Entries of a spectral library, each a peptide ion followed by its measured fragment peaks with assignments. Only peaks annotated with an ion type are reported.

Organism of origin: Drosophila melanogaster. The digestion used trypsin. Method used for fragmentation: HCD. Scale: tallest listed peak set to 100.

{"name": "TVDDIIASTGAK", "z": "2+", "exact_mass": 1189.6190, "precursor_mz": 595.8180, "masses": [129.103, 147.114, 173.129, 201.124, 258.146, 275.172, 316.151, 344.146, 376.220, 431.179, 463.253, 534.290, 647.375, 760.459, 875.491, 990.514], "heights": [8, 4, 100, 25, 4, 5, 5, 5, 7, 9, 11, 20, 28, 8, 8, 50], "assignment": ["y1-18", "y1", "a2", "b2", "y3-17", "y3", "b3", "int(DDI)", "y4", "b4", "y5", "y6", "y7", "y8", "y9", "y10"]}
Confidence in the match: 0.99

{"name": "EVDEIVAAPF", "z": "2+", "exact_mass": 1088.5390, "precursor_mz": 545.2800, "masses": [102.056, 120.081, 201.124, 229.119, 263.140, 326.136, 334.178, 344.146, 358.162, 457.230, 568.265, 586.276], "heights": [6, 12, 12, 10, 100, 6, 5, 6, 7, 5, 6, 6], "assignment": ["a1", "immonium F", "a2", "b2", "y2", "b3-18", "y3", "b3", "int(DEI)", "int(VDEI)", "b5-18", "b5"]}
Confidence in the match: 0.99

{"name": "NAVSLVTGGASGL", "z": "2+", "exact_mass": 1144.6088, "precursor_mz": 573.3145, "masses": [132.103, 158.093, 186.088, 189.124, 216.099, 276.157, 285.157, 287.136, 354.178, 386.204, 467.264, 562.286], "heights": [88, 67, 90, 100, 29, 45, 93, 30, 43, 29, 43, 39], "assignment": ["y1", "a2", "b2", "y2", "int(TGG)", "y3", "b3", "int(TGGA)", "b4-18", "y5-18", "b5-18", "y7"]}
Confidence in the match: 0.99

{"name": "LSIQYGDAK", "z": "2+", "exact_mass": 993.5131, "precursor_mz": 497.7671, "masses": [129.103, 147.113, 173.129, 201.124, 218.151, 315.168, 333.178, 390.200, 553.264, 663.312, 664.296, 681.322, 794.408, 881.440], "heights": [73, 32, 79, 58, 80, 23, 40, 34, 100, 28, 70, 59, 61, 81], "assignment": ["y1-18", "y1", "a2", "b2", "y2", "y3-18", "y3", "y4", "y5", "y6-18", "y6-17", "y6", "y7", "y8"]}
Confidence in the match: 0.99